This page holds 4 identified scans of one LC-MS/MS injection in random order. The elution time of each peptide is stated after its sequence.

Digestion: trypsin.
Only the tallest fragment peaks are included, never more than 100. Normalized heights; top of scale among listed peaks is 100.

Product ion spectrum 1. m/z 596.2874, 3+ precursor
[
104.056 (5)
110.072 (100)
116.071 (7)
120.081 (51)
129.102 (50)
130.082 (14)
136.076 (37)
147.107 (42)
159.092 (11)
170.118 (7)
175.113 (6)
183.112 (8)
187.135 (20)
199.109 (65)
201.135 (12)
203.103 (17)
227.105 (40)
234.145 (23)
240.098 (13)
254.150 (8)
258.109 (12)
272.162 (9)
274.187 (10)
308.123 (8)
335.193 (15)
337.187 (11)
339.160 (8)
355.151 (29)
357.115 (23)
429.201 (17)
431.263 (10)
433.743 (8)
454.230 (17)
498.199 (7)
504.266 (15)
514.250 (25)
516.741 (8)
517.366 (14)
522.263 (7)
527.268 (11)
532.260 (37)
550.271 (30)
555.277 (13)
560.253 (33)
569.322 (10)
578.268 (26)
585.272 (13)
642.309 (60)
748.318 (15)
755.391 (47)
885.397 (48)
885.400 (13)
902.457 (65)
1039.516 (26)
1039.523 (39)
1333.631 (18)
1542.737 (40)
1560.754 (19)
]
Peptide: PEQVMYHFISGYTSK, probability 0.99
Matched peaks:
110.072 imm(H)
120.081 imm(F)
129.102 y1-H2O
136.076 imm(Y)
159.092 y3-H2O++
199.109 a2
227.105 b2
234.145 y2
240.098 int. EQ-H2O
258.109 int. EQ
308.123 int. SGY
335.193 y3
454.230 b4
516.741 b8++
555.277 y5
585.272 b5
642.309 y6
755.391 y7
885.397 b7
902.457 y8
1039.523 y9
1333.631 y11
1542.737 y13-H2O
1560.754 y13
RT: 70.1 min

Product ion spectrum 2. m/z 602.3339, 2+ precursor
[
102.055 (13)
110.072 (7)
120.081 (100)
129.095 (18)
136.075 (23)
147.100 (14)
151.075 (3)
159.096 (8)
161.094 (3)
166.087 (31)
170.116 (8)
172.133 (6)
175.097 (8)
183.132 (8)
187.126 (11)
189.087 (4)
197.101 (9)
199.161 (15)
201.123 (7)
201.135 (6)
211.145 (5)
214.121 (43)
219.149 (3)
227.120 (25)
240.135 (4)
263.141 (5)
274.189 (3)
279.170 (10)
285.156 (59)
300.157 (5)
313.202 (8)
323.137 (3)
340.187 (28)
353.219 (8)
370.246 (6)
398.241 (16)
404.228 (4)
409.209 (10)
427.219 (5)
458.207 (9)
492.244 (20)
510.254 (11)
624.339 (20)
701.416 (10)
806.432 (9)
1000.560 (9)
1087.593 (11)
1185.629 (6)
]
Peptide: VNALPELSTLF, probability 0.99
Matched peaks:
102.055 imm(E)
120.081 imm(F)
161.094 int. ST-CO
166.087 y1
189.087 int. ST
201.123 int. LS
211.145 int. LP
214.121 b2
279.170 y2
285.156 b3
340.187 int. LPE
370.246 a4
398.241 b4
427.219 int. PELS
624.339 b6
806.432 y7
RT: 85.0 min

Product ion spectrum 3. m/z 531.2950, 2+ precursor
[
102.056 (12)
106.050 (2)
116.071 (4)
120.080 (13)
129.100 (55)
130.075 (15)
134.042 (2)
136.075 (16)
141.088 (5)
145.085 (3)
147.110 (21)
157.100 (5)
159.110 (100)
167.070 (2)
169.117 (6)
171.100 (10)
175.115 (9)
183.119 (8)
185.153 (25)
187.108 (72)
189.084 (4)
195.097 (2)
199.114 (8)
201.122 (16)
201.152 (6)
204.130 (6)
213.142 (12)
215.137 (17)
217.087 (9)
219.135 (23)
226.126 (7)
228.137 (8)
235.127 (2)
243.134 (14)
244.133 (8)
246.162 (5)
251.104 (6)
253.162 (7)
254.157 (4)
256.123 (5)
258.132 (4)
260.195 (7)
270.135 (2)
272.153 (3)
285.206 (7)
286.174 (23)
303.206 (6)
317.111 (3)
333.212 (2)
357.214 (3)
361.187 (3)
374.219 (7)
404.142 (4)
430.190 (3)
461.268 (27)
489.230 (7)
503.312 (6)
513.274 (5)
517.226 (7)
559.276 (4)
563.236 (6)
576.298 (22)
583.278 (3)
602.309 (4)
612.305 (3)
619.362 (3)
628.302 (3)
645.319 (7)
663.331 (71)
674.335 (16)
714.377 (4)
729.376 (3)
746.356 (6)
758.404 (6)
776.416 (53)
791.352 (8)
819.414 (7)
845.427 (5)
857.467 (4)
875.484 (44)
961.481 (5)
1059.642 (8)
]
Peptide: SVVLSN[+0.9840]SNIK, probability 0.98
Matched peaks:
147.110 y1
159.110 a2
187.108 b2
201.122 int. LS
260.195 y2
286.174 b3
317.111 int. N[+0.9840]SN
357.214 y3-NH3
404.142 int. SN[+0.9840]SN
430.190 int. N[+0.9840]SNI
461.268 y4
559.276 y5-NH3
576.298 y5
645.319 y6-H2O
663.331 y6
758.404 y7-H2O
776.416 y7
857.467 y8-H2O
875.484 y8
RT: 12.6 min

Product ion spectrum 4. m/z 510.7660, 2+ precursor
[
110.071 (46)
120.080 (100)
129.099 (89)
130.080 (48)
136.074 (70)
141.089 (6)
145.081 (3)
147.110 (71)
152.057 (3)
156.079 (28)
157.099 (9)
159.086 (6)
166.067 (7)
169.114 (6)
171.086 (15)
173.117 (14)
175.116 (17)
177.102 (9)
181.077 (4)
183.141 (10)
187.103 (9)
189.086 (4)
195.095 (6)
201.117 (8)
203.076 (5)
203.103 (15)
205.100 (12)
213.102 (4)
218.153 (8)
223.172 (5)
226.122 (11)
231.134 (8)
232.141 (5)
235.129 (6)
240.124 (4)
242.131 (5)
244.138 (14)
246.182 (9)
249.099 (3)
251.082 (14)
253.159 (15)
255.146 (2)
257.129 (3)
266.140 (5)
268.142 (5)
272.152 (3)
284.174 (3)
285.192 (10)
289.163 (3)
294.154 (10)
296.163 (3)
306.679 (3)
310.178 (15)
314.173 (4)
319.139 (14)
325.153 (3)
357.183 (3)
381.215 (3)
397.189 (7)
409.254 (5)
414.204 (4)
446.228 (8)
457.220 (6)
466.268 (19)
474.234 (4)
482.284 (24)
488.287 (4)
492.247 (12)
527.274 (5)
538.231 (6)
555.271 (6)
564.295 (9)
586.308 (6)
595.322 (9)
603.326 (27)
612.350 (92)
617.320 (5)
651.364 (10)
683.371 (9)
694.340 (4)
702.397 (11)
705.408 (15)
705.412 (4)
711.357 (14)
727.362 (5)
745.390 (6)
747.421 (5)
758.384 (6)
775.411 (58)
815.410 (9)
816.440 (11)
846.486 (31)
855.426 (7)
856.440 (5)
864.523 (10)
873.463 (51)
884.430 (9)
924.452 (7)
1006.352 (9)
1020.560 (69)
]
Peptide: FGNVHGVYK, probability 0.99
Matched peaks:
110.071 imm(H)
120.080 imm(F)
136.074 imm(Y)
177.102 a2
205.100 b2
310.178 y2
319.139 b3
457.220 int. HGVY
466.268 y4
527.274 a5
555.271 b5
586.308 y5-NH3
603.326 y5
683.371 a7
694.340 b7-NH3
702.397 y6
711.357 b7
816.440 y7
856.440 y8-NH3
873.463 y8
RT: 8.5 min